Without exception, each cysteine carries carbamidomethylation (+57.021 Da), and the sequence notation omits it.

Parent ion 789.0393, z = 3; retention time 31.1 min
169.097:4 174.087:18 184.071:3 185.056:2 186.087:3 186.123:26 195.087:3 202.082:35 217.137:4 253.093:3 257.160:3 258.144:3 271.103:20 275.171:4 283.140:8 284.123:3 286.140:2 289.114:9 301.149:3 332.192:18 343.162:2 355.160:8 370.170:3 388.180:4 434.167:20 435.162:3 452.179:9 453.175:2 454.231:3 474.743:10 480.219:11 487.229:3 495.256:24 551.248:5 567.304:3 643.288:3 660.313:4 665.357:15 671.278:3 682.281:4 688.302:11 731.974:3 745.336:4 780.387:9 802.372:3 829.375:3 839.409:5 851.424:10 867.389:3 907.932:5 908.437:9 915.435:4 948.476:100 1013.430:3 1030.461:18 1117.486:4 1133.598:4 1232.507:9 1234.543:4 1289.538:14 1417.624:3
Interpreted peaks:
int PA 169.097
a2 174.087
b2-H2O 184.071
b2-NH3 185.056
int GQ 186.087
int GK 186.123
int HG 195.087
b2 202.082
y2-H2O 257.160
y2-NH3 258.144
b3-H2O 271.103
y2 275.171
int PAD 284.123
int GLD 286.140
b3 289.114
int N(deam)GK 301.149
y3 332.192
int GGLD 343.162
int PADA 355.160
int SN(deam)GK 388.180
b4-H2O 434.167
b4 452.179
int PADAV 454.231
y9 2+ 474.743
int SYVH 487.229
y4 495.256
b5 551.248
y11 2+ 567.304
a6 660.313
y6 665.357
b6-NH3 671.278
b6 688.302
b7 745.336
y7 780.387
y16-NH3 2+ 802.372
y17 2+ 839.409
y8 851.424
y18 2+ 907.932
y18 2+ M+1 908.437
b9 915.435
y9 948.476
b10-NH3 1013.430
b10 1030.461
b11 1117.486
y11 1133.598
b12 1232.507
b13 1289.538
b14 1417.624
Hits:
1. NSSYVHGGLDSN(deam)GKPADAVYGQK 98%
PTMs: deamidation on N12; Chemical formula: C101H153N29O37; Monoisotopic mass: 2364.0982 Da; Mass error: -0.9 ppm; Explained intensity: 90%; Residues the ladder does not order: N1-S2, G8-L9, A18-V19, Q22-K23

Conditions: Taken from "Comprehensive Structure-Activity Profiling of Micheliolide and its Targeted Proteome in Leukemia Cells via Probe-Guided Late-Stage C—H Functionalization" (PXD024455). organism=Homo sapiens. Sample conditions: strain: M9-ENL1; material: cell lysate; extract: neutravidin pull-down with biotinylated micheliolide probe. Peptides were produced with trypsin as the protease. Run on Q Exactive Plus, fragmented with HCD.